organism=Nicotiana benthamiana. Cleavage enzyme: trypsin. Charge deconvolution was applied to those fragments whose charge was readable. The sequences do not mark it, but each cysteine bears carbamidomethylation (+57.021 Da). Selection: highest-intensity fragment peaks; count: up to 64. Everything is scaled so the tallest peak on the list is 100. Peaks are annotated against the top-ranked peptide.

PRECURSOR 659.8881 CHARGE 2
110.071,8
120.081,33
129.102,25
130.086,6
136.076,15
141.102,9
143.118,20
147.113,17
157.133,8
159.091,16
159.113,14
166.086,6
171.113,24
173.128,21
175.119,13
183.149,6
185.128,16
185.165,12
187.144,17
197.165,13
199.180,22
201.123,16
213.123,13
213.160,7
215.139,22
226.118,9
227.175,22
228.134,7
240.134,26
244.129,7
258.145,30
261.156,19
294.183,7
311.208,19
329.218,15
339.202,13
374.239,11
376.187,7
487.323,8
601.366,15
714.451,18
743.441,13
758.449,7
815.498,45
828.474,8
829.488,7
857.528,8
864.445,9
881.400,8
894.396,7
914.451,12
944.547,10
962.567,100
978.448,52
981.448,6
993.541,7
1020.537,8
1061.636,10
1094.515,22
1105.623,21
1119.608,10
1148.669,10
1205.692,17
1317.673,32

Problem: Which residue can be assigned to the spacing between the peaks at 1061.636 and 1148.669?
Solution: Measured gap 87.033 versus residue mass 87.032: a match to serine (S).

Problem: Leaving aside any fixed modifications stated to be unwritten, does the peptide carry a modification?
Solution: The answer is no.

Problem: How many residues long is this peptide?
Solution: The peptide is 12 residues long.

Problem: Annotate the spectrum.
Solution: 147.11: y1 | 261.16: y2 | 374.24: y3 | 487.32: y4 | 601.37: y5 | 714.45: y6 | 815.50: y7 | 962.57: y8 | 1061.64: y9 | 1148.67: y10 | 1205.69: y11 | 171.11: b2 | 258.15: b3 | 129.10: y1-H2O | 130.09: y1-NH3 | 244.13: y2-NH3 | 944.55: y8-H2O | 240.13: b3-H2O | 339.20: b4-H2O | 143.12: a2 | 187.14: int(TL-CO) | 199.18: int(LL-CO) | 215.14: int(TL) | 227.18: int(LL) | 228.13: int(LN) | 120.08: immonium F

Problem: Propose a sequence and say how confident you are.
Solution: LGSVFTLNLLNK (prob. 99%)

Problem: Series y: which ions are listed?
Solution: y1, y2, y3, y4, y5, y6, y7, y8, y9, y10 and y11.